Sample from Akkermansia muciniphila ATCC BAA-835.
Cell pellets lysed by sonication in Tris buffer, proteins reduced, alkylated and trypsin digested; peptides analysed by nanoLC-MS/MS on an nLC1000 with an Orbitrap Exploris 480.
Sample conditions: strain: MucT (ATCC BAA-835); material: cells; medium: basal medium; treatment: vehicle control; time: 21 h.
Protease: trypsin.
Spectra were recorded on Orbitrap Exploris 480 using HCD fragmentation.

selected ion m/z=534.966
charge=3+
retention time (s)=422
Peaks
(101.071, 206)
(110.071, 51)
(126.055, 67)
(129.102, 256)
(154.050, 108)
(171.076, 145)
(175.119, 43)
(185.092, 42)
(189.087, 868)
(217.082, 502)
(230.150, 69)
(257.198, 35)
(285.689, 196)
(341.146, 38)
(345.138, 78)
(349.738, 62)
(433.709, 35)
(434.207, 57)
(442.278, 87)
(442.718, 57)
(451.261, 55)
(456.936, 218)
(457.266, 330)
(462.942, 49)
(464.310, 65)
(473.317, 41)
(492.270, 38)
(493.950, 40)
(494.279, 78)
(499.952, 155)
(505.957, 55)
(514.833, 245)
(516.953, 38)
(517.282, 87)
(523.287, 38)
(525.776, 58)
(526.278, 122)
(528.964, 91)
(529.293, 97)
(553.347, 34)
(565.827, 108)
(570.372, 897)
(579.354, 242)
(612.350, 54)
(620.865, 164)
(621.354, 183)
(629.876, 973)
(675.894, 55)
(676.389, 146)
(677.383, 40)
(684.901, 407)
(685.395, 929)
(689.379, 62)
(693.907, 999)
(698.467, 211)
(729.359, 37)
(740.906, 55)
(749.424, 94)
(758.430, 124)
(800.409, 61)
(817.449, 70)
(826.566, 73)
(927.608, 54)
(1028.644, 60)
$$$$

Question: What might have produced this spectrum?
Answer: SEQTETTKKPGLRK (almost certain, 99%)

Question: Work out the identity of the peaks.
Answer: 473.317 = y4 | 570.372 = y5 | 285.689 = y5 2+ | 698.467 = y6 | 349.738 = y6 2+ | 826.566 = y7 | 927.608 = y8 | 464.310 = y8 2+ | 514.833 = y9 2+ | 579.354 = y10 2+ | 629.876 = y11 2+ | 693.907 = y12 2+ | 462.942 = y12 3+ | 758.430 = y13 2+ | 505.957 = y13 3+ | 217.082 = b2 | 345.138 = b3 | 129.102 = y1-H2O | 553.347 = y5-NH3 | 620.865 = y11-H2O 2+ | 684.901 = y12-H2O 2+ | 685.395 = y12-NH3 2+ | 749.424 = y13-H2O 2+ | 189.087 = a2 | 528.964 = prec-H2O 3+ | 529.293 = prec-NH3 3+ | 230.150 = internal TK | 257.198 = internal KK | 101.071 = Q immonium